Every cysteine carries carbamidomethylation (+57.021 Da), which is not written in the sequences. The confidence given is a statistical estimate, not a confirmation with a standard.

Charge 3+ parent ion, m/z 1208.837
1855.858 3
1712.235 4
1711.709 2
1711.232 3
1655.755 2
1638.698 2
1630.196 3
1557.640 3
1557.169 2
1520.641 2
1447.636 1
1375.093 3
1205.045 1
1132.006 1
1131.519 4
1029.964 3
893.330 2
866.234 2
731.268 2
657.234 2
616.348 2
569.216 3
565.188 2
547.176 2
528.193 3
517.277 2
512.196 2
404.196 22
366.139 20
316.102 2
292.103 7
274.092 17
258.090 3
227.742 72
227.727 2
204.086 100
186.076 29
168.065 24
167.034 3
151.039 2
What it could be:
  SVEFTSCNDTVVIPCK carrying about 1769 Da of N-glycan of unsettled composition (strong)
Observed mass: 3623.489 Da
What each peak is: 168.065 HexNAc-2H2O | 186.076 HexNAc-H2O | 204.086 HexNAc | 258.090 internal PC | 366.139 HexHexNAc | 404.196 y3 | 512.196 HexHexNAcFuc | 517.277 y4 | 528.193 Hex2HexNAc | 616.348 y5 | 1029.964 Y1(2+) | 1131.519 Y2(2+) | 1855.858 Y0

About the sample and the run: The protease used was trypsin. Ion dissociation was performed by HCD.